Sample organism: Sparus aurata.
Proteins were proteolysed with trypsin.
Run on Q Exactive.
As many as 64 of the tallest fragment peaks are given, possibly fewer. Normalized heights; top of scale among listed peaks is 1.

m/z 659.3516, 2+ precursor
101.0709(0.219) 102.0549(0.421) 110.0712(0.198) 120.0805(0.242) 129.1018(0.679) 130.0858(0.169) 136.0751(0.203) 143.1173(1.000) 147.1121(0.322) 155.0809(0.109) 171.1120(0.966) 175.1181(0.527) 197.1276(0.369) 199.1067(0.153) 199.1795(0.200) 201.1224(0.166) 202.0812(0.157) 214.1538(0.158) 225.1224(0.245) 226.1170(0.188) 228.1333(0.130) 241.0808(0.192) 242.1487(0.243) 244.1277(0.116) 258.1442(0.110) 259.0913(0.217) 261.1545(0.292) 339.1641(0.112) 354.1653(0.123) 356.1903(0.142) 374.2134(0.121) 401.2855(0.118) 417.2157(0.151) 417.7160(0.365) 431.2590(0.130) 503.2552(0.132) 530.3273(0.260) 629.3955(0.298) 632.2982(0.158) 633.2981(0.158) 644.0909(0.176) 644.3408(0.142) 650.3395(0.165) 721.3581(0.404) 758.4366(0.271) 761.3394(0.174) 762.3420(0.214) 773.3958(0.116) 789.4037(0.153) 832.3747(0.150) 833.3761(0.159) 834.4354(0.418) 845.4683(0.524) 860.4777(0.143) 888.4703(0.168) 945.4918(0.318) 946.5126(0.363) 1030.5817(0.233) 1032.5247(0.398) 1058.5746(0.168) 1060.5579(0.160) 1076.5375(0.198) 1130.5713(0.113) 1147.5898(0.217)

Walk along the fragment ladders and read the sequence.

Precursor at m/z 659.3516 and 2+, hence neutral mass 1316.689 Da.

The y series is read from the C-terminus and starts from water plus a proton (19.018):
y1 175.1181: +156.1003 = R
y3 401.2855: +226.1674 = perhaps L/I + L/I
y4 530.3273: +129.0418 = E
y5 629.3955: +99.0682 = V
y6 758.4366: +129.0411 = E
y7 845.4683: +87.0317 = S
y8 946.5126: +101.0443 = T
y9 1060.5579: +114.0453 = N
y10 1147.5898: +87.0319 = S
MH+ minus the last y ion: 170.11 = a gap (could be A + V, or G + L/I, in either order)

Beginning at a proton (1.007), read the b ions from the N-terminus:
b2 171.1120: +170.1047 = a gap (could be A + V, or G + L/I, in either order)
b3 258.1442: +87.0322 = S

So far the sequence reads <170.1047>SNTSEVE<226.1674>R, with masses in place of the unread parts.

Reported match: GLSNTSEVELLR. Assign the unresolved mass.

GL accounts for the 170.1047 gap (calc. 170.106).
LL accounts for the 226.1674 gap (calc. 226.168).
Peptide mass: 1316.694 Da (calculated).

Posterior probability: 99%
Fragment matches:
102.0549 imm. E
143.1173 a2+
171.1120 b2+
175.1181 y1+
258.1442 b3+
401.2855 y3+
530.3273 y4+
629.3955 y5+
650.3395 p-H2O++
758.4366 y6+
845.4683 y7+
946.5126 y8+
1060.5579 y9+
1130.5713 y10-NH3+
1147.5898 y10+